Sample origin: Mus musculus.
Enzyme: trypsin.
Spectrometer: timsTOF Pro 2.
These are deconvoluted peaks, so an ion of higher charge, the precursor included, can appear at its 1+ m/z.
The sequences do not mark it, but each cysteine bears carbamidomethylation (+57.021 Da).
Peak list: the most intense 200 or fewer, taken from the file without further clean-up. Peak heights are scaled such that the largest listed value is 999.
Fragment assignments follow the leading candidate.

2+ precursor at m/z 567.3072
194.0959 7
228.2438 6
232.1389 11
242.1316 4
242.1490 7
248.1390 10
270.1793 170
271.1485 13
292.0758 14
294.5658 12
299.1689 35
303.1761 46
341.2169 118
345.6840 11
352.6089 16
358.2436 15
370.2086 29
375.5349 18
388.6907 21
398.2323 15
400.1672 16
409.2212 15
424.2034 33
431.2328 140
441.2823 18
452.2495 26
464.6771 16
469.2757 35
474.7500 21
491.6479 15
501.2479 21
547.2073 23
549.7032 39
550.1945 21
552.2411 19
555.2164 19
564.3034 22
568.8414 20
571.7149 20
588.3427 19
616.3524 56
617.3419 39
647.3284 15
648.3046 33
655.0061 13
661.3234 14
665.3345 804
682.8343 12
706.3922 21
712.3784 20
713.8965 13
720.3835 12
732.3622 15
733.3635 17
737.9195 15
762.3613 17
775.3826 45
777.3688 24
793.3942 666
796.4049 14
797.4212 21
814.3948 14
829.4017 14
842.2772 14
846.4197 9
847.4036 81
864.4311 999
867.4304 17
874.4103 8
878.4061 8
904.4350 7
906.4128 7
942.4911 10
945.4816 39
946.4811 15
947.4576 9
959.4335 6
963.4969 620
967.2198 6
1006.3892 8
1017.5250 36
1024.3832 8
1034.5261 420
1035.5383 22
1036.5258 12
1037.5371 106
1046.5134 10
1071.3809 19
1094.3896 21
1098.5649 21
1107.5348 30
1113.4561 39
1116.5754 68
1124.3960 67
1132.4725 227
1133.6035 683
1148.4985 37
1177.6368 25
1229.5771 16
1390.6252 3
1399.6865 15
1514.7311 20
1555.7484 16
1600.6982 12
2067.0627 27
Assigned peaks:
y3	303.1761
y4	431.2328
y6	665.3345
y7	793.3942
y8	864.4311
y9	963.4969
y10	1034.5261
b3	270.1793
b4	341.2169
b5	469.2757
b6	616.3524
y5-17	501.2479
y6-18	647.3284
y6-17	648.3046
y7-18	775.3826
y7-17^2	388.6907
y8-18	846.4197
y8-17	847.4036
y8-17^2	424.2034
y9-18	945.4816
b5-17	452.2495
b8-17	814.3948
a5	441.2823
p	1133.6035
internal AVA	242.1490
internal VAQ	299.1689
internal AVAQ	370.2086
y9-18+i	946.4811
y10+i	1035.5383
Top candidate: VAVAQFSQGAR
Match probability: 99%
Could also be: -
Elemental formula: C49H80N16O15; Theoretical neutral mass: 1132.5989 Da; Protein match: Sal-like protein 3 (Sall3, Q62255); Organism: Mus musculus; Neutral mass: 1132.600 Da; Order not fixed by the main ion series: G9-R11